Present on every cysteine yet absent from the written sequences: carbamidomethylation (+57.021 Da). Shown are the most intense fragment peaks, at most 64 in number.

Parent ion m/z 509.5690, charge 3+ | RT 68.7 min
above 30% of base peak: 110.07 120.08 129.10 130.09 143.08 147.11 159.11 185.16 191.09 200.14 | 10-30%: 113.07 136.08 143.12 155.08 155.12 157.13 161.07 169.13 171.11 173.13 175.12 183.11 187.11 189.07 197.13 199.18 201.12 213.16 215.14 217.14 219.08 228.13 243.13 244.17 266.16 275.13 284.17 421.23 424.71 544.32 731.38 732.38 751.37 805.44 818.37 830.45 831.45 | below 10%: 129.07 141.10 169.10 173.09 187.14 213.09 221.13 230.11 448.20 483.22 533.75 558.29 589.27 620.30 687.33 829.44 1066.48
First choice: SMIETFMEHHHK
Assignment confidence: almost certain
Modifications: none
Chemical formula: C66H99N19O19S2
Monoisotopic mass: 1525.6806 Da
Share of listed intensity explained: 31%
Species: Caenorhabditis elegans
Observed mass: 1525.685 Da
Ions assigned:
110.07	H immonium
120.08	F immonium
129.10	y1-H2O
130.09	y1-NH3
147.11	y1
191.09	a2
219.08	b2
284.17	y2
421.23	y3
483.22	y7²⁺
533.75	y8²⁺
558.29	y4
687.33	y5
818.37	y6
1066.48	y8

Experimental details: Species listed for the study: Caenorhabditis elegans and Homo sapiens. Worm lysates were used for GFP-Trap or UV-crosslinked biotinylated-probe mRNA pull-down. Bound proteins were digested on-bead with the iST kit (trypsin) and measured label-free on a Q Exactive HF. Enzymatic digestion was performed using trypsin. Spectra were recorded on Q Exactive HF using HCD fragmentation.